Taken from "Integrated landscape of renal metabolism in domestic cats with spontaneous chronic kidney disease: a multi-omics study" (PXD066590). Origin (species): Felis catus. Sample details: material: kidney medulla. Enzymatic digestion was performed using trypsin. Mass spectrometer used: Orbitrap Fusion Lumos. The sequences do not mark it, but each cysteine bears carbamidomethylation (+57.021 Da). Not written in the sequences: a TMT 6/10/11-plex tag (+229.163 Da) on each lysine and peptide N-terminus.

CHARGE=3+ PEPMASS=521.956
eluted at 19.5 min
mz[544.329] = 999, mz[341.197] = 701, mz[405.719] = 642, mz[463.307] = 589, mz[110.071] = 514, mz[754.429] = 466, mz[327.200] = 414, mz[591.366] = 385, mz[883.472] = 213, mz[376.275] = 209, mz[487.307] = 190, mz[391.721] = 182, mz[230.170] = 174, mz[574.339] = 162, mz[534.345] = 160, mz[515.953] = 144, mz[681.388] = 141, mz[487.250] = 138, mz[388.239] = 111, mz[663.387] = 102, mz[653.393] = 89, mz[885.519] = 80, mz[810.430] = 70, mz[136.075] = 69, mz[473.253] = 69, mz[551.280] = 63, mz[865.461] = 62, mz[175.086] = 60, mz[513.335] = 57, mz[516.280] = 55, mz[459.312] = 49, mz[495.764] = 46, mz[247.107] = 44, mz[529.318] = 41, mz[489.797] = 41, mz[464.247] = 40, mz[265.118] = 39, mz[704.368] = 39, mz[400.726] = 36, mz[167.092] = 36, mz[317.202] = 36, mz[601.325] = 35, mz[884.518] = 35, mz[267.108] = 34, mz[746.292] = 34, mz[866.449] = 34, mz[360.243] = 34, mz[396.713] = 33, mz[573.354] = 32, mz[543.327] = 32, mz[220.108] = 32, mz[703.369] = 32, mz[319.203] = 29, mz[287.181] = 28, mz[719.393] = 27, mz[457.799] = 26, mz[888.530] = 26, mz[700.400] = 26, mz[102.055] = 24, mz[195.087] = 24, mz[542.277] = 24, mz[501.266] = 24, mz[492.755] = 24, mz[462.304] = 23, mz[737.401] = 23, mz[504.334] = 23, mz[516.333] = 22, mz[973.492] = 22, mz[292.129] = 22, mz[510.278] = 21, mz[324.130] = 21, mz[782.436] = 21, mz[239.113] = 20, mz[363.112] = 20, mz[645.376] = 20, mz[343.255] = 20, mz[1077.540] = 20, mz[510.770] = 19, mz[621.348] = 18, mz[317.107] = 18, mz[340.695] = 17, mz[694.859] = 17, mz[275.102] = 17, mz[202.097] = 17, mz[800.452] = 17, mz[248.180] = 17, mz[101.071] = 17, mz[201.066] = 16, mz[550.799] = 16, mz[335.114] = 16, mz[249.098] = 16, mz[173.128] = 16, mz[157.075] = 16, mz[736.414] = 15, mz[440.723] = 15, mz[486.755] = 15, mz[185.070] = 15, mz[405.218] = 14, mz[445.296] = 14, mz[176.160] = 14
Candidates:
  SAVGHEYQSK (0.99)
Elemental formula: C63[13C]8H112N16[15N]2O21
Theoretical neutral mass: 1562.8459 Da
Explained intensity: 75%
Taxon: Felis catus
Measured neutral mass: 1562.846 Da
Order not shown by the fragments: none
Assigned peaks:
| m/z | ion |
|---|---|
| 101.071 | imm. Q |
| 102.055 | imm. E |
| 110.071 | imm. H |
| 136.075 | imm. Y |
| 167.092 | internal GH-CO |
| 195.087 | internal GH |
| 230.170 | tag ion |
| 239.113 | internal HE-CO |
| 249.098 | internal HE-H2O |
| 267.108 | internal HE |
| 287.181 | y3-H2O(2+) |
| 292.129 | internal YQ |
| 317.202 | b1 |
| 324.130 | internal GHE |
| 341.197 | b5(2+) |
| 360.243 | a2 |
| 376.275 | y1 |
| 388.239 | b2 |
| 396.713 | b6-H2O(2+) |
| 405.719 | b6(2+) |
| 445.296 | y2-H2O |
| 459.312 | a3 |
| 463.307 | y2 |
| 487.250 | b7(2+) |
| 487.307 | b3 |
| 510.770 | y6(2+) |
| 515.953 | precursor-H2O(3+) |
| 516.280 | precursor-NH3(3+) |
| 516.333 | a4 |
| 542.277 | b8-H2O(2+) |
| 544.329 | b4 |
| 551.280 | b8(2+) |
| 573.354 | y3-H2O |
| 574.339 | y3-NH3 |
| 591.366 | y3 |
| 653.393 | a5 |
| 681.388 | b5 |
| 736.414 | y4-H2O |
| 737.401 | y4-NH3 |
| 754.429 | y4 |
| 782.436 | a6 |
| 810.430 | b6 |
| 865.461 | y5-H2O |
| 866.449 | y5-NH3 |
| 883.472 | y5 |
| 973.492 | b7 |